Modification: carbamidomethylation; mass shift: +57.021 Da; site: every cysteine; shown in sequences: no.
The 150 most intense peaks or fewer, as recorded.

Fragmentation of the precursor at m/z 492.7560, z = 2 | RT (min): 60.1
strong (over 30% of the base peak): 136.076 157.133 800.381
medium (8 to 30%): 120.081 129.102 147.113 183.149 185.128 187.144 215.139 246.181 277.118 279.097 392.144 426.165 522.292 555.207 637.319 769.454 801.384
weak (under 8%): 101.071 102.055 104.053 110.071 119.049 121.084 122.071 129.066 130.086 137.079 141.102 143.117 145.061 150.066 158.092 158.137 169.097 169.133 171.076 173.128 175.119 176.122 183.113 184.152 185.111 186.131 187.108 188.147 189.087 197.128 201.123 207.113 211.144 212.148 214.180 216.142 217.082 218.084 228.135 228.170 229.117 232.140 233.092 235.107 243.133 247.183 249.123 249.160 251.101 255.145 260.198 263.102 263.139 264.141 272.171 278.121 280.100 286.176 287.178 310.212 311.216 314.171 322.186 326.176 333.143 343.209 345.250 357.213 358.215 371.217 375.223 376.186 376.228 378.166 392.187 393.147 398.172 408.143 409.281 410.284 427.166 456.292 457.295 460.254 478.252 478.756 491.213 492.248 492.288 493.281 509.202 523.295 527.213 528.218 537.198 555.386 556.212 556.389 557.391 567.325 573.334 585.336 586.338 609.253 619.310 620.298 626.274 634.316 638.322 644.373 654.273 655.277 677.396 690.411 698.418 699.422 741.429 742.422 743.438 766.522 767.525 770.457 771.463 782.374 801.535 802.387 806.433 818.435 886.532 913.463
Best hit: ALYDFEVK
ID confidence: 0.99
Mods: none
Precursor mass error: +1.1 ppm
Bonds covered: 7 of 7
Source protein: E3 ubiquitin-protein ligase SH3RF1 (SH3RF1, Q7Z6J0)
Protein positions: 203-210
Measured neutral mass: 983.497 Da
Residues whose order the peaks leave open: none
Explained peaks: 102.055 Imm-E, 120.081 Imm-F, 121.084 Imm-F M+1, 129.102 y1-H2O, 130.086 y1-NH3, 136.076 Imm-Y, 137.079 Imm-Y M+1, 147.113 y1, 157.133 a2, 158.137 a2 M+1, 185.128 b2, 186.131 b2 M+1, 201.123 int(EV-CO), 228.170 y2-H2O, 229.117 int(EV), 235.107 int(DF-CO), 246.181 y2, 247.183 y2 M+1, 249.123 int(FE-CO), 251.101 int(YD-CO), 263.102 int(DF), 277.118 int(FE), 278.121 int(FE) M+1, 279.097 int(YD), 280.100 int(YD) M+1, 357.213 y3-H2O, 358.215 y3-H2O M+1, 375.223 y3, 376.186 int(FEV), 376.228 y3 M+1, 392.144 int(DFE), 393.147 int(DFE) M+1, 426.165 int(YDF), 427.166 int(YDF) M+1, 491.213 int(DFEV), 522.292 y4, 523.295 y4 M+1, 555.207 int(YDFE), 556.212 int(YDFE) M+1, 619.310 y5-H2O, 637.319 y5, 638.322 y5 M+1, 782.374 y6-H2O, 800.381 y6, 801.384 y6 M+1, 802.387 y6 M+2, 913.463 y7

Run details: Sample organism: Homo sapiens. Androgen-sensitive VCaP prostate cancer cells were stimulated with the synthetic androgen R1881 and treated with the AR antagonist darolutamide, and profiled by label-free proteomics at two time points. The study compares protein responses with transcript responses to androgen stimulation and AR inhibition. Sample details: strain: VCaP; material: prostate cancer cell line. Proteins were proteolysed with trypsin. Precursors were fragmented using HCD; instrument: Q Exactive Plus.